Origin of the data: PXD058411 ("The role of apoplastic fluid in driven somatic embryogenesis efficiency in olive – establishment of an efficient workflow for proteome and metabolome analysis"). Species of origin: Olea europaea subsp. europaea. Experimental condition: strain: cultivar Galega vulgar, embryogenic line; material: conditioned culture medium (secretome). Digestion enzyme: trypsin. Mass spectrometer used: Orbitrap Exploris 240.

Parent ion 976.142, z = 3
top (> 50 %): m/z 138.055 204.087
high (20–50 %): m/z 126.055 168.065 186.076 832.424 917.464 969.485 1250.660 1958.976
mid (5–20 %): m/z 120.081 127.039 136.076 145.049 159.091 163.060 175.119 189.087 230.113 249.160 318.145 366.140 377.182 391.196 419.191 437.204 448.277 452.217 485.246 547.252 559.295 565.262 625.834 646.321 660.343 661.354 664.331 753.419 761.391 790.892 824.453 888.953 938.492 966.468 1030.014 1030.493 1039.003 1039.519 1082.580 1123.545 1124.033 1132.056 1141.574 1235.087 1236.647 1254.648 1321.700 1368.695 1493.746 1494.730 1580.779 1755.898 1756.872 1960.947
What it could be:
#1 TSFTQVWQN(deam)GPVSGDAPAIHATTGNNVR | probable, 95%
PTMs: deamidation on N9; Formula: C126H192N38O43; Calculated monoisotopic mass: 2925.4005 Da; Bonds covered: 18 of 27; Organism: Olea europaea; Precursor neutral mass: 2925.404 Da; Order not shown by the fragments: T1-S2, F3-T4, Q8-N9, P11-V12, G14-D15, P17-A18, G24-V27
Peak identities: {"y1": 175.119, "y5": 559.295, "y6": 660.343, "y7": 761.391, "y8": 832.424, "y9": 969.485, "y9(2+)": 485.246, "y10": 1082.580, "y12": 1250.660, "y12(2+)": 625.834, "y13": 1321.700, "y13(2+)": 661.354, "y15": 1493.746, "y16": 1580.779, "y16(2+)": 790.892, "y18(2+)": 888.953, "y19(2+)": 917.464, "y21(2+)": 1039.003, "y22(2+)": 1132.056, "b2": 189.087, "b4": 437.204, "b5": 565.262, "b6": 664.331, "y20-17(2+)": 966.468, "y21-17(2+)": 1030.493, "b3-18": 318.145, "b4-18": 419.191, "b5-18": 547.252, "b6-18": 646.321, "int. TQ": 230.113, "int. FTQ": 377.182, "Imm-F": 120.081, "Imm-W": 159.091}